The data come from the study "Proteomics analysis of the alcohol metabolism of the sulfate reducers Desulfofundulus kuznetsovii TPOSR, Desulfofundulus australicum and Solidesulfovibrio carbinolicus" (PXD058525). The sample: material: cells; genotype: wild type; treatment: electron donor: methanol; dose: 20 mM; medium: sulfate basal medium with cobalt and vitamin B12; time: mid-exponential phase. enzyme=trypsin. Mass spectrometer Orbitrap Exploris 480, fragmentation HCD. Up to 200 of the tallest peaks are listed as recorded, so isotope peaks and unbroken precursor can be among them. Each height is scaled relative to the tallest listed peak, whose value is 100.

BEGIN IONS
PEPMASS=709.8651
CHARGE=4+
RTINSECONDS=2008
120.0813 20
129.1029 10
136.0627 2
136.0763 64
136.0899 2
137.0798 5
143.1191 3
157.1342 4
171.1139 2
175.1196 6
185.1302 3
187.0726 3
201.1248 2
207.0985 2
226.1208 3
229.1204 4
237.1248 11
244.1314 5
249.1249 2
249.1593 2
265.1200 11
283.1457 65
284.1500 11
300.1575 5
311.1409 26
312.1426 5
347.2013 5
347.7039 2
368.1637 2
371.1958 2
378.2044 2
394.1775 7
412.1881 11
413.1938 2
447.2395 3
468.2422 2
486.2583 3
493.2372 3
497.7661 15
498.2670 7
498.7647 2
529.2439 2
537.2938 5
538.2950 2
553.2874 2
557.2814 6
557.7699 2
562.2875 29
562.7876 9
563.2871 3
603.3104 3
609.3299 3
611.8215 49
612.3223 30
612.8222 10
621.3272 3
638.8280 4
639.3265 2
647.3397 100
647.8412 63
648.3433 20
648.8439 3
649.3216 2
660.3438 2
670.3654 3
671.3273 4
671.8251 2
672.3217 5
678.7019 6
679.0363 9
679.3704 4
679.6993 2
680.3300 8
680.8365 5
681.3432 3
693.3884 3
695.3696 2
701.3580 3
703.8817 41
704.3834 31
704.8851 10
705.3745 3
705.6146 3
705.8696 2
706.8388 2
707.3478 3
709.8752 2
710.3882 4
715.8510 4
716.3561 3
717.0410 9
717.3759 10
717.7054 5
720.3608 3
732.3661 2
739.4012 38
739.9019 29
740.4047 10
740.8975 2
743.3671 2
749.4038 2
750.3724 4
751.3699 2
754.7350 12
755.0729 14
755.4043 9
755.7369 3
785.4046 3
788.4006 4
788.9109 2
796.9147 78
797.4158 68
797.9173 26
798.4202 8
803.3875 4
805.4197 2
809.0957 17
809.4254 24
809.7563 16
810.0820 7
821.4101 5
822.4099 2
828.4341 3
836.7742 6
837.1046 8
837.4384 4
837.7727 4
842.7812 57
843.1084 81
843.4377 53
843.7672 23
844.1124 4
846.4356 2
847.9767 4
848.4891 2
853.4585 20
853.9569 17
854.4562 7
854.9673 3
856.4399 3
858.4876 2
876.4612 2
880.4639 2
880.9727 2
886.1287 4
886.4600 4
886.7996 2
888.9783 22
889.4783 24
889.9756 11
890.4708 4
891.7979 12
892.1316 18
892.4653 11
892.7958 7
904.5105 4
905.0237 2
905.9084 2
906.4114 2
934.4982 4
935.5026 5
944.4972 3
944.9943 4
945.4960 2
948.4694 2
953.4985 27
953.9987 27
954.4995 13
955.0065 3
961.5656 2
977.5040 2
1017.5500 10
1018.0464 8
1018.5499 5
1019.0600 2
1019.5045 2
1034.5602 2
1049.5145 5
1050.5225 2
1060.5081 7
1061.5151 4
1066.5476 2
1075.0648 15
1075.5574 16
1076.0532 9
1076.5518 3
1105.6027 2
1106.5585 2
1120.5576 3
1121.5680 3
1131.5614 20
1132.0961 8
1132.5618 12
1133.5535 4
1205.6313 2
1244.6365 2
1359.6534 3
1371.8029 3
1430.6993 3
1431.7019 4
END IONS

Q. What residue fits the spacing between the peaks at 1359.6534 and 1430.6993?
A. The two peaks differ by 71.0459; this matches alanine (A), residue mass 71.0371.

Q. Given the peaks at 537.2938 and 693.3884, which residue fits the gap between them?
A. A difference of 156.0946 is observed; it matches arginine (R), residue mass 156.1011.

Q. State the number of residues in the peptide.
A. Peptide length = 24 residues.

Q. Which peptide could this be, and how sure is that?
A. {"YFTYLDKEAIDALAVETAERPHQR": "firm"}

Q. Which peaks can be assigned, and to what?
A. 120.0813 -> imm. F, 136.0763 -> imm. Y, 137.0798 -> imm. Y 13C, 143.1191 -> internal AV-CO, 157.1342 -> internal AI-CO, 171.1139 -> internal AV, 175.1196 -> y1, 185.1302 -> internal AI, 187.0726 -> internal DA, 201.1248 -> internal LD-CO, 229.1204 -> internal LD, 237.1248 -> internal TY-CO, 244.1314 -> internal DK, 249.1249 -> internal FT, 265.1200 -> internal TY, 283.1457 -> a2, 284.1500 -> a2 13C, 300.1575 -> internal AID, 311.1409 -> b2, 312.1426 -> b2 13C, 347.2013 -> y5++, 347.7039 -> y5++ 13C, 371.1958 -> internal AIDA, 378.2044 -> internal TYL, 394.1775 -> b3-H2O, 412.1881 -> b3, 413.1938 -> b3 13C, 447.2395 -> y7++, 486.2583 -> internal LDKE, 497.7661 -> y8++, 498.2670 -> y8++ 13C, 498.7647 -> y8++ 13C2, 537.2938 -> y4, 538.2950 -> y4 13C, 553.2874 -> y9-H2O++, 562.2875 -> y9++, 562.7876 -> y9++ 13C, 563.2871 -> y9++ 13C2, 603.3104 -> y10-NH3++, 611.8215 -> y10++, 612.3223 -> y10++ 13C, 612.8222 -> y10++ 13C2, 638.8280 -> y11-NH3++, 639.3265 -> y11-NH3++ 13C, 647.3397 -> y11++, 647.8412 -> y11++ 13C, 648.3433 -> y11++ 13C2, 648.8439 -> y11++ 13C3, 671.3273 -> b11-H2O++, 671.8251 -> b11-H2O++ 13C, 678.7019 -> y18+++, 679.0363 -> y18+++ 13C, 679.3704 -> y18+++ 13C2, 679.6993 -> y18+++ 13C3, 680.3300 -> b11++, 680.8365 -> b11++ 13C, 681.3432 -> b11++ 13C2, 693.3884 -> y5, 695.3696 -> y12-NH3++, 703.8817 -> y12++, 704.3834 -> y12++ 13C, 704.8851 -> y12++ 13C2, 705.6146 -> parent-NH3++++, 705.8696 -> parent-NH3++++ 13C, 706.8388 -> b12-H2O++, 715.8510 -> b12++, 716.3561 -> b12++ 13C, 717.0410 -> y19+++, 717.3759 -> y19+++ 13C, 717.7054 -> y19+++ 13C2, 739.4012 -> y13++, 739.9019 -> y13++ 13C, 740.4047 -> y13++ 13C2, 754.7350 -> y20+++, 755.0729 -> y20+++ 13C, 755.4043 -> y20+++ 13C2, 755.7369 -> y20+++ 13C3, 788.4006 -> y14-NH3++, 796.9147 -> y14++, 797.4158 -> y14++ 13C, 797.9173 -> y14++ 13C2, 798.4202 -> y14++ 13C3, 805.4197 -> y6-NH3, 809.0957 -> y21+++, 809.4254 -> y21+++ 13C, 809.7563 -> y21+++ 13C2, 842.7812 -> y22+++, 843.1084 -> y22+++ 13C, 843.4377 -> y22+++ 13C2, 843.7672 -> y22+++ 13C3, 853.4585 -> y15++, 853.9569 -> y15++ 13C, 854.4562 -> y15++ 13C2, 880.4639 -> y16-NH3++, 880.9727 -> y16-NH3++ 13C, 888.9783 -> y16++, 889.4783 -> y16++ 13C, 889.9756 -> y16++ 13C2, 890.4708 -> y16++ 13C3, 891.7979 -> y23+++, 892.1316 -> y23+++ 13C, 892.4653 -> y23+++ 13C2, 892.7958 -> y23+++ 13C3, 944.4972 -> y17-H2O++, 944.9943 -> y17-NH3++, 945.4960 -> y17-NH3++ 13C, 953.4985 -> y17++, 953.9987 -> y17++ 13C, 954.4995 -> y17++ 13C2, 955.0065 -> y17++ 13C3, 977.5040 -> y8-NH3, 1017.5500 -> y18++, 1018.0464 -> y18++ 13C, 1018.5499 -> y18++ 13C2, 1019.0600 -> y18++ 13C3, 1060.5081 -> b8, 1061.5151 -> b8 13C, 1066.5476 -> y19-NH3++, 1075.0648 -> y19++, 1075.5574 -> y19++ 13C, 1076.0532 -> y19++ 13C2, 1076.5518 -> y19++ 13C3, 1244.6365 -> b10, 1359.6534 -> b11, 1430.6993 -> b12, 1431.7019 -> b12 13C